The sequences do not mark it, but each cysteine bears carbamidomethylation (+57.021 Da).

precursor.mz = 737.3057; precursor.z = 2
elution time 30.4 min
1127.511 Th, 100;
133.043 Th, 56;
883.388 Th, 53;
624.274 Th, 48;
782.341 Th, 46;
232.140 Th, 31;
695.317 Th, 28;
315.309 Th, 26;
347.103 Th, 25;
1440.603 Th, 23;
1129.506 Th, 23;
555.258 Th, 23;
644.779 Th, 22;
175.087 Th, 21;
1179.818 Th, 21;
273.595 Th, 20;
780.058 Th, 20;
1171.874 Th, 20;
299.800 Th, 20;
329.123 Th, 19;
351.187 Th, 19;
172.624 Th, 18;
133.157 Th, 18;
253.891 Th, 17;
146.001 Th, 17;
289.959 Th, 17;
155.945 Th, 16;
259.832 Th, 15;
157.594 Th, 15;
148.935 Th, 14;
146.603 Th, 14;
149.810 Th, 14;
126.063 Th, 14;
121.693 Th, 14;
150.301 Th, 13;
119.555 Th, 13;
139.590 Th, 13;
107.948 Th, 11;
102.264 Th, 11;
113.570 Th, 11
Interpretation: ADCPFTSAGGYDGR
Reliability: 90%
Precursor mass error: -1.5 ppm
Explained intensity: 44%
Backbone bonds with an ion: 6 of 13
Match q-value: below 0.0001
Neutral mass: 1472.597 Da
Order not fixed by the main ion series: A1-C3, P4-F5, G9-D12, G13-R14
Ion assignments:
133.043: C(cam) immonium
232.140: y2
347.103: b3
555.258: y11-H2O++
624.274: y6
695.317: y7
782.341: y8
883.388: y9
1127.511: y11

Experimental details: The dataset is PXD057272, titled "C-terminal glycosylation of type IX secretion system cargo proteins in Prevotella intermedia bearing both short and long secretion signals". The sample was taken from Prevotella intermedia ATCC 25611 = DSM 20706. Digestion protease: trypsin. Run on Orbitrap Fusion Lumos.